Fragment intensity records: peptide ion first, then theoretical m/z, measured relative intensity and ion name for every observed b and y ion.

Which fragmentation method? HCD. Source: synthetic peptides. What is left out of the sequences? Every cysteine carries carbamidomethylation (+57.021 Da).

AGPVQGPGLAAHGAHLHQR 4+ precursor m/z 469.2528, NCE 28
129.066 6 b2
175.119 6 y1
220.622 5 y3^2
226.119 18 b3
277.164 8 y4^2
303.178 10 y2
319.171 11 y8^3
325.187 27 b4
342.850 5 y9^3
345.693 5 y5^2
366.529 11 y10^3
404.223 6 y11^3
409.723 19 y7^2
423.230 5 y12^3
440.236 21 y3
453.246 8 b5
455.581 60 y13^3
474.588 81 y14^3
478.252 45 y8^2
510.267 2 b6
513.771 47 y9^2
517.275 18 y15^3
549.289 100 y10^2
550.297 23 y16^3
553.320 11 y4
582.648 6 y17^3
605.831 19 y11^2
634.342 60 y12^2
661.342 2 b15^2
664.341 6 b8
682.868 35 y13^2
690.379 8 y5
711.379 58 y14^2
761.417 5 y6
775.408 6 y15^2
818.438 16 y7
955.497 2 y8

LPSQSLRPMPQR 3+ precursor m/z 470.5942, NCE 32
175.119 7 y1
211.144 3 b2
400.230 2 y3
449.258 2 y7^2
492.774 11 y8^2
556.803 21 y9^2
600.319 100 y10^2
628.324 8 y5
648.846 83 y11^2

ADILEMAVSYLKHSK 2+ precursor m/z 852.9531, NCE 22
234.145 39 y2
300.155 35 b3
371.204 64 y3
499.299 50 y4
542.282 39 b5
612.383 25 y5
673.323 29 b6
703.379 34 y12^2
744.360 55 b7
759.921 64 y13^2
775.446 19 y6
779.900 46 b14^2
843.428 42 b8
862.478 100 y7
961.547 68 y8
1032.584 44 y9
1163.624 55 y10
1206.608 31 b11
1292.667 37 y11

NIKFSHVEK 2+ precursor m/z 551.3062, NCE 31
147.113 14 y1
228.134 27 b2
276.155 23 y2
364.198 13 b6^2
375.224 14 y3
437.743 69 y7^2
478.253 22 b8^2
494.285 18 y8^2
512.283 14 y4
599.315 34 y5
727.389 20 b6
746.383 89 y6
826.457 14 b7
874.478 100 y7
955.500 16 b8

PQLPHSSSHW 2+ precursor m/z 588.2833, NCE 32
205.097 11 y1
226.119 100 b2
339.203 29 b3
342.156 13 y2
370.659 3 y6^2
374.193 2 b7^2
419.186 5 y7^2
429.188 6 y3
475.728 3 y8^2
486.238 6 b9^2
516.220 4 y4
603.252 18 y5
740.311 15 y6
747.378 3 b7
834.410 6 b8
837.364 75 y7
950.448 19 y8
971.469 3 b9
1078.506 3 y9

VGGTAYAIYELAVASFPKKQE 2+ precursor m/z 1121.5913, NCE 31
157.097 3 b2
214.119 1 b3
276.119 6 y2
315.166 5 b4
386.203 14 b5
404.214 22 y3
532.309 4 y4
549.267 13 b6
620.304 27 b7
629.362 100 y5
733.388 19 b8
755.401 2 y13^2
776.430 23 y6
811.943 2 y14^2
847.462 4 y15^2
863.462 26 y7
896.451 7 b9
928.993 8 y16^2
934.499 42 y8
964.512 4 y17^2
1025.494 8 b10
1033.568 24 y9
1048.065 5 b20^2
1072.057 4 y20^2
1104.605 29 y10
1138.578 7 b11
1209.615 9 b12
1217.689 19 y11
1308.683 3 b13
1346.731 19 y12
1379.721 2 b14
1509.795 39 y13
1622.879 17 y14
1693.916 15 y15
1856.979 3 y16

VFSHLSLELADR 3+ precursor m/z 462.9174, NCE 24
175.119 19 y1
181.095 2 y3^2
237.637 15 y4^2
247.144 11 b2
290.146 18 y2
292.663 2 b5^2
302.158 1 y5^2
336.179 7 b6^2
358.701 2 y6^2
361.183 94 y3
392.721 2 b7^2
457.243 14 b8^2
471.235 7 b4
474.267 100 y4
513.785 1 b9^2
527.288 27 y9^2
570.804 67 y10^2
584.319 9 b5
603.310 54 y5
644.338 96 y11^2
671.351 24 b6
716.394 14 y6
784.435 15 b7
803.426 29 y7
913.478 32 b8
916.510 19 y8
1026.562 1 b9

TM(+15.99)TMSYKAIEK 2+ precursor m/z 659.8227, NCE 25
147.113 33 y1
249.090 44 b2
276.155 22 y2
350.138 22 b3
460.277 11 y4
535.781 22 y9^2
609.299 11 y10^2
751.435 11 y6
838.467 33 y7
969.507 22 y8
1043.490 11 b9
1070.555 100 y9
1172.533 11 b10

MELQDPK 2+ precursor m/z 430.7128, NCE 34
147.113 14 y1
244.166 100 y2
261.090 24 b2
359.193 5 y3
374.174 3 b3
487.251 4 y4
600.335 17 y5
729.378 14 y6

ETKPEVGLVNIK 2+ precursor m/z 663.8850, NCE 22
147.113 12 y1
359.193 12 b3
374.240 4 y3
548.840 33 y10^2
599.364 42 y11^2
643.414 12 y6
968.578 100 y9
1180.657 4 b11